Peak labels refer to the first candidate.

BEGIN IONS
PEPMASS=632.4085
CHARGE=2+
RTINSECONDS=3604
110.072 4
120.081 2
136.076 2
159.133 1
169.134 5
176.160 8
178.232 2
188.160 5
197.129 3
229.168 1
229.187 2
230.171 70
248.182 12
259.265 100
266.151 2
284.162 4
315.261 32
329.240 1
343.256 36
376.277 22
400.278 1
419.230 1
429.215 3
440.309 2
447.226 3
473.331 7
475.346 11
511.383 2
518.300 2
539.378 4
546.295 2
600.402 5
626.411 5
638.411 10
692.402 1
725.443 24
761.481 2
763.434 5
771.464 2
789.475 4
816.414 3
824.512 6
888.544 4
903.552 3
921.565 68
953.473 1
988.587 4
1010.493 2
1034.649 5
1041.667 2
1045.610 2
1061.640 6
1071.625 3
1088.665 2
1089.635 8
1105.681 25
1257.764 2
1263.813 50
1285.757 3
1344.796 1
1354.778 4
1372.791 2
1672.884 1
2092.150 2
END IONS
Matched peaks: cleaved tag = 230.171, y6 = 921.565, prec = 1263.813, b1 = 343.256, a1 = 315.261, y4 = 725.443, y1 = 376.277, y2 = 475.346, y3 = 638.411, y5 = 824.512, b4 = 626.411, b5 = 789.475, b3 = 539.378, b6 = 888.544, PVS internal = 284.162, PVSY internal = 447.226, y6-H2O = 903.552, imm. Y = 136.076, b2 = 440.309, PVSYV internal = 546.295, a3 = 511.383, a5 = 761.481, b5-H2O = 771.464, PVS-H2O internal = 266.151
Peptide call: (+229.16)-LPVSYVK(+229.16) (high, 99%)
Elemental formula: C55[13C]8H104N10[15N]2O14 | Precursor mass error: +1.6 ppm | Share of listed intensity explained: 60% | Backbone bonds with an ion: 6 of 6 | Stretches of unproven order: none

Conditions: The sample was obtained from Bacillus subtilis PY79. The sample: strain: PY79; material: mature spores; extract: high pH reversed-phase peptide fraction; fraction: 7. Proteins were proteolysed with trypsin. Mass spectrometer: Orbitrap Fusion.